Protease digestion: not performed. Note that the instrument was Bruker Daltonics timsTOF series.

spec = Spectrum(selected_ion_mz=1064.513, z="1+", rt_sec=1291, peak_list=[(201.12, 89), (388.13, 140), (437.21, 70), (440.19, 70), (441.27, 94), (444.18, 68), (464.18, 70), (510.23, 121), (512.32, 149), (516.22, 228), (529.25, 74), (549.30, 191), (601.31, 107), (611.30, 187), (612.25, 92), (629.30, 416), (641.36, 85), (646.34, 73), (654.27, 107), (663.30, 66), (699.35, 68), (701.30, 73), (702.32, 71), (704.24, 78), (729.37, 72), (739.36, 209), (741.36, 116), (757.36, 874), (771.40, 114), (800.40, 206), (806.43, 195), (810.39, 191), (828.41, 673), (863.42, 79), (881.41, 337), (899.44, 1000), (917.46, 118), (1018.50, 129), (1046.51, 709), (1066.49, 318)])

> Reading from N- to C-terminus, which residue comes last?
Phenylalanine, i.e. F.

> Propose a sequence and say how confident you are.
EEEKLQAAF
Probability: 0.99

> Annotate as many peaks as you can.
b8 (899.44) | b6 (757.36) | precursor-H2O (1046.51) | b7 (828.41) | b5 (629.30) | b8-H2O (881.41) | b4 (516.22) | b6-H2O (739.36) | a7 (800.40) | y7 (806.43) | b7-H2O (810.39) | y5 (549.30) | b5-H2O (611.30) | b3 (388.13) | y8-H2O (917.46) | a5 (601.31) | int(KLQA) (441.27) | a6 (729.37)

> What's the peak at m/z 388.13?
The peak at m/z 388.13 is b3: the first 3 residues (EEE), charge 1+.

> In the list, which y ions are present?
y5 and y7.

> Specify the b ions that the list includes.
b3, b4, b5, b6, b7 and b8.

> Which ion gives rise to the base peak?
The annotation at m/z 899.44 is b8, which stands for the first 8 residues (EEEKLQAA), charge 1+.